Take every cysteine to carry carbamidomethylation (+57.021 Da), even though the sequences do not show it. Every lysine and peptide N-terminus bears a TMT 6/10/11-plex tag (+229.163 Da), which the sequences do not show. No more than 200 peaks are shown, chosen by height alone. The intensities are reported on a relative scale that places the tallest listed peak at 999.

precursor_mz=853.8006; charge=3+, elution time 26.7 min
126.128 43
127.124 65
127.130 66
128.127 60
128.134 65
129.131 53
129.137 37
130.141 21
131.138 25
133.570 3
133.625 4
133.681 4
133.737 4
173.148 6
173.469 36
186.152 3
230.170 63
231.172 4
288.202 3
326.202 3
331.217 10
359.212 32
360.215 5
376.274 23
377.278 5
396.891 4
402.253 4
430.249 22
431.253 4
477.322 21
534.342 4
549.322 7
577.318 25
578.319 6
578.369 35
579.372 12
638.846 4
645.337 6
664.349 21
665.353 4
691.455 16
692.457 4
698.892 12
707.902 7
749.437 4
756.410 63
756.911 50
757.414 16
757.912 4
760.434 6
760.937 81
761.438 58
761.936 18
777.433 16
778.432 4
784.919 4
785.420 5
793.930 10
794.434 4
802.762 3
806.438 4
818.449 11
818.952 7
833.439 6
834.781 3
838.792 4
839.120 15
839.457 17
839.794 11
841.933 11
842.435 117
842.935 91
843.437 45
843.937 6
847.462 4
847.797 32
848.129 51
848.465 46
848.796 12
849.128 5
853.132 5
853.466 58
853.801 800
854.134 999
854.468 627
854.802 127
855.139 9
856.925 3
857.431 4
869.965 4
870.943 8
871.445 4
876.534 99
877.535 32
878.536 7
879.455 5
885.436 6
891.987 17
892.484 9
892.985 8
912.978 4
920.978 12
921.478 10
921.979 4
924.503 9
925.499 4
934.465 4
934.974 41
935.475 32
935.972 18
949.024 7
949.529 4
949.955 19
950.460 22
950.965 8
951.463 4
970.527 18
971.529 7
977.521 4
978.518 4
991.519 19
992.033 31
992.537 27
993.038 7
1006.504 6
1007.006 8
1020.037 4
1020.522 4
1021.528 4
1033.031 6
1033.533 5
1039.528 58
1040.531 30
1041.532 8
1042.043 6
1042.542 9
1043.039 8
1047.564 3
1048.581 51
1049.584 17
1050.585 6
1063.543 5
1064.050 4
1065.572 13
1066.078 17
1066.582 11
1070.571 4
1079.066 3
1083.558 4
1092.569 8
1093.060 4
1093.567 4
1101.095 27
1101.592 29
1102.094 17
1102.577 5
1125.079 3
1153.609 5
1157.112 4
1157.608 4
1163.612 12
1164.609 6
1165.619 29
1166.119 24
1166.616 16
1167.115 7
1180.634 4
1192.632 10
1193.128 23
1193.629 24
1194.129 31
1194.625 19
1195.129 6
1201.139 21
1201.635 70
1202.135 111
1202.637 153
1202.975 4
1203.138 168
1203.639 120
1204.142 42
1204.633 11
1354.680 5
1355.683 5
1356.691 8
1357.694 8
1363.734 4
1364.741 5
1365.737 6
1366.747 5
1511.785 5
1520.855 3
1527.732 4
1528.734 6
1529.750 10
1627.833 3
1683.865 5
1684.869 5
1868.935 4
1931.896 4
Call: EAFSLFDKDGDGQITTK (99%)
Modifications: only the fixed ones
Molecular formula: C106[13C]12H186N23[15N]3O36
Calculated monoisotopic mass: 2558.3837 Da
Precursor mass error: -1.4 ppm
Bond coverage: 16 of 16
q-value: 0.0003
Species: Chaetomium thermophilum
Neutral mass: 2558.380 Da
Ions assigned: 126.13 -> reporter ion, 127.12 -> reporter ion, 127.13 -> reporter ion, 128.13 -> reporter ion, 128.13 -> reporter ion, 129.13 -> reporter ion, 129.14 -> reporter ion, 130.14 -> reporter ion, 131.14 -> reporter ion, 230.17 -> cleaved tag, 231.17 -> cleaved tag 13C, 331.22 -> a1+, 359.21 -> b1+, 360.22 -> b1+ 13C, 376.27 -> y1+, 377.28 -> y1+ 13C, 402.25 -> a2+, 430.25 -> b2+, 431.25 -> b2+ 13C, 477.32 -> y2+, 549.32 -> a3+, 577.32 -> b3+, 578.32 -> b3+ 13C, 578.37 -> y3+, 579.37 -> y3+ 13C, 645.34 -> int(DKDG), 664.35 -> b4+, 665.35 -> b4+ 13C, 691.46 -> y4+, 692.46 -> y4+ 13C, 698.89 -> b8++, 749.44 -> a5+, 756.41 -> b9++, 756.91 -> b9++ 13C, 757.41 -> b9++ 13C2, 757.91 -> b9++ 13C3, 760.94 -> y10++, 761.44 -> y10++ 13C, 761.94 -> y10++ 13C2, 777.43 -> b5+, 778.43 -> b5+ 13C, 784.92 -> b10++, 785.42 -> b10++ 13C, 818.45 -> y11++, 818.95 -> y11++ 13C, 842.44 -> b11++, 842.94 -> b11++ 13C, 843.44 -> b11++ 13C2, 843.94 -> b11++ 13C3, 847.80 -> precursor-H2O+++, 848.13 -> precursor-H2O+++ 13C, 848.47 -> precursor-H2O+++ 13C2, 848.80 -> precursor-H2O+++ 13C3, 853.80 -> precursor+++, 854.13 -> precursor+++ 13C, 854.47 -> precursor+++ 13C2, 854.80 -> precursor+++ 13C3, 870.94 -> b12++, 871.45 -> b12++ 13C, 876.53 -> y6+, 877.54 -> y6+ 13C, 878.54 -> y6+ 13C2, 891.99 -> y12++, 892.48 -> y12++ 13C, 892.99 -> y12++ 13C2, 924.50 -> b6+, 925.50 -> b6+ 13C, 934.97 -> b13++, 935.48 -> b13++ 13C, 935.97 -> b13++ 13C2, 991.52 -> b14++, 992.03 -> y14++, 992.54 -> y14++ 13C, 993.04 -> y14++ 13C2, 1033.03 -> b15-H2O++, 1033.53 -> b15-H2O++ 13C, 1039.53 -> b7+, 1040.53 -> b7+ 13C, 1041.53 -> b7+ 13C2, 1042.54 -> b7+ 13C3, 1048.58 -> y8+, 1049.58 -> y8+ 13C, 1050.59 -> y8+ 13C2, 1065.57 -> y15++, 1066.08 -> y15++ 13C, 1066.58 -> y15++ 13C2, 1083.56 -> b16-H2O++, 1092.57 -> b16++, 1101.10 -> y16++, 1101.59 -> y16++ 13C, 1102.09 -> y16++ 13C2, 1163.61 -> y9+, 1164.61 -> y9+ 13C, 1520.86 -> y10+, 1683.87 -> b11+, 1684.87 -> b11+ 13C, 1868.94 -> b13+

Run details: Sample source (organism): Thermochaetoides thermophila. Recorded for this sample: strain: CGMCC 3.17990; material: mycelium; medium: CCM medium; time: 3 days growth; temperature: 30, 50 and 55 °C mixed in one TMT set; fraction: 1. The peptides come from proteins digested with trypsin. The fragmentation method was HCD, and the measurements were made on Q Exactive Plus.